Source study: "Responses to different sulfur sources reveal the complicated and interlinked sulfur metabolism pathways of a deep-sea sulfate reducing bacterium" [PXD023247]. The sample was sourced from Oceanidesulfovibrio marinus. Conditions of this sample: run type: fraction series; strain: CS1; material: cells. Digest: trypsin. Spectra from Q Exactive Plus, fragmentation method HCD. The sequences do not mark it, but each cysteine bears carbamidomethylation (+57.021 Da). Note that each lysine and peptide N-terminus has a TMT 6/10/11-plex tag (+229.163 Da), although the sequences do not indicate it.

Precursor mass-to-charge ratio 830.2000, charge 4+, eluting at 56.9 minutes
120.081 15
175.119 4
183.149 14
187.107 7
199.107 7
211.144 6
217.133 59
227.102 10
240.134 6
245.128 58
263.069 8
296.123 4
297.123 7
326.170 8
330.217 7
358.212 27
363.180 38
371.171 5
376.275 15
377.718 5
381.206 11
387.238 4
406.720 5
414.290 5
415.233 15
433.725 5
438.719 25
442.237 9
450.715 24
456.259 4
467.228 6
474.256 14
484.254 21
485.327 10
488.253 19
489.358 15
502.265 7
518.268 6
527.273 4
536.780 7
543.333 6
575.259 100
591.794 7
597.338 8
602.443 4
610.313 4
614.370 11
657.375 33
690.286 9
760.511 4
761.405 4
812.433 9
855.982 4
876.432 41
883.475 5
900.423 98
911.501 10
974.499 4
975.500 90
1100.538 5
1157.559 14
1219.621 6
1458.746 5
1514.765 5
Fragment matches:
376.275  y1
489.358  y2
602.443  y3
760.511  y5
855.982  y13^2
812.433  y19^3
543.333  b3
657.375  b4
883.475  b6
120.081  Imm-F
Possible sequences:
- ELANPESTEFFLNLLETHQDGTILK: strong
Molecular formula: C144[13C]8H239N33[15N]2O47
Calculated monoisotopic mass: 3316.7597 Da
Explained intensity: 11%
Cleavages seen: 8 of 24
Protein: HEAT repeat domain-containing protein (DQK91_12870, A0A6P1ZFV3)
Protein's organism: Oceanidesulfovibrio marinus
Another precursor seems to contribute: LAAEM(ox)DVPFLGSIPIDPDMGR/3 at m/z 830.43, with y1 175.119, y3 363.180, b2 414.290, b3 485.327, y5 575.259, b4 614.370, y6 690.286, b5 761.405, b6 876.432, y8 900.423, b7 975.500, y10 1100.538, y11 1157.559, b9 1219.621, y14 1514.765